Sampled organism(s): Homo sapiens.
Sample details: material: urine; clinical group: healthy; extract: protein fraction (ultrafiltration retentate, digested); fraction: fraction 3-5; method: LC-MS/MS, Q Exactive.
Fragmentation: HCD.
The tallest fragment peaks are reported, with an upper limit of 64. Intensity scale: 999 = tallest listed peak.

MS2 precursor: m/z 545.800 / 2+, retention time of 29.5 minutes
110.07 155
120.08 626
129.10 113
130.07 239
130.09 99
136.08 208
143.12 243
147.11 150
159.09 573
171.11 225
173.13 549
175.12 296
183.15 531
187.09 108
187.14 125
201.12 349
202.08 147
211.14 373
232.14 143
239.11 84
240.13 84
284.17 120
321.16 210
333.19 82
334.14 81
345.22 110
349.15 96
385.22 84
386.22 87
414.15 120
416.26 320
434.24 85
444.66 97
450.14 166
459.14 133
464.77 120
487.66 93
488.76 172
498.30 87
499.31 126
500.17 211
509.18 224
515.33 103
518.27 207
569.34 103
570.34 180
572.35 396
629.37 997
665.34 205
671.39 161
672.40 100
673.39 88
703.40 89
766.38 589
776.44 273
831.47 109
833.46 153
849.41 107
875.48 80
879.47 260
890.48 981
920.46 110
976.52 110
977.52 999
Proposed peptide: ISGGFGGVALGR
Posterior probability: 90%
Chemical formula: C48H79N15O14; Explained intensity: 49%; Backbone bonds with an ion: 11 of 11; Measured neutral mass: 1089.585 Da
Ions assigned:
120.08: imm(F)
143.12: internal-VA-CO
171.11: internal-VA
173.13: a(2)
175.12: y(1)
201.12: b(2)
202.08: internal-SGG
232.14: y(2)
240.13: b(3)-H2O
345.22: y(3)
349.15: internal-SGGF
416.26: y(4)
498.30: y(5)-NH3
515.33: y(5)
572.35: y(6)
629.37: y(7)
776.44: y(8)
833.46: y(9)
890.48: y(10)
977.52: y(11)